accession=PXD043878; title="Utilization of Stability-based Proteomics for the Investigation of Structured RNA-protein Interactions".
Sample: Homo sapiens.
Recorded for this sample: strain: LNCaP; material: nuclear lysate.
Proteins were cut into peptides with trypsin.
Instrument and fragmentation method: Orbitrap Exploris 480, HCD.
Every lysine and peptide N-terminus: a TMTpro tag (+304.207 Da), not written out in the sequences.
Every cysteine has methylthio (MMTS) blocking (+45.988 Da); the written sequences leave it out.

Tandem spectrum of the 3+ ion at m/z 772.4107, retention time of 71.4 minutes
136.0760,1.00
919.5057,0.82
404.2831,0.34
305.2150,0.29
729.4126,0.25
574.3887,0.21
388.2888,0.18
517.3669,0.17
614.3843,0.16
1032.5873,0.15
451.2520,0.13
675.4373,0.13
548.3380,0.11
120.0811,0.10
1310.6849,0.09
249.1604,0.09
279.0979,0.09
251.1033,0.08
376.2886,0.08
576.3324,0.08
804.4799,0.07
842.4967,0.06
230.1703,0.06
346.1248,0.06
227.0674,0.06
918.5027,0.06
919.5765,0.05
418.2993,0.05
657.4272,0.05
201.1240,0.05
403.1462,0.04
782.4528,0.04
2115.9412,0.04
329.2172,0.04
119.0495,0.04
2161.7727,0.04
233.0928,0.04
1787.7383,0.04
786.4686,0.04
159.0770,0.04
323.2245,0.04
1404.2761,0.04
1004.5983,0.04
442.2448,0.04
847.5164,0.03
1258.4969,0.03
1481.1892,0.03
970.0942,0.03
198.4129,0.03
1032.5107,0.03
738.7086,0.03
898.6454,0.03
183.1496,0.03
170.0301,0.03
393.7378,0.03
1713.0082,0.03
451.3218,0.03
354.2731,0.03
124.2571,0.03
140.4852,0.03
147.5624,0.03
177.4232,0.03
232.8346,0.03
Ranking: {"VLGTEDLYDYIDKY": "99%"}
Chemical formula: C95[13C]14H165N17[15N]4O33
Theoretical neutral mass: 2314.2230 Da
Backbone bonds with an ion: 11 of 13
Source protein: Casein kinase II subunit alpha (CSNK2A1, P68400)
Protein positions: 248-261
Protein's organism: Homo sapiens
Neutral mass: 2314.210 Da
Order not fixed by the main ion series: Y8-D9, K13-Y14
Assigned peaks:
614.3843 y2
729.4126 y3
842.4967 y4
404.2831 b1
517.3669 b2
574.3887 b3
675.4373 b4
804.4799 b5
919.5057 b6
1032.5873 b7
1310.6849 b9
657.4272 b4-H2O
786.4686 b5-H2O
376.2886 a1
1004.5983 a7
159.0770 int. GT
251.1033 int. YD-CO
279.0979 int. YD
346.1248 int. TED
403.1462 int. GTED
548.3380 int. DK
136.0760 Y immonium
305.2150 whole tag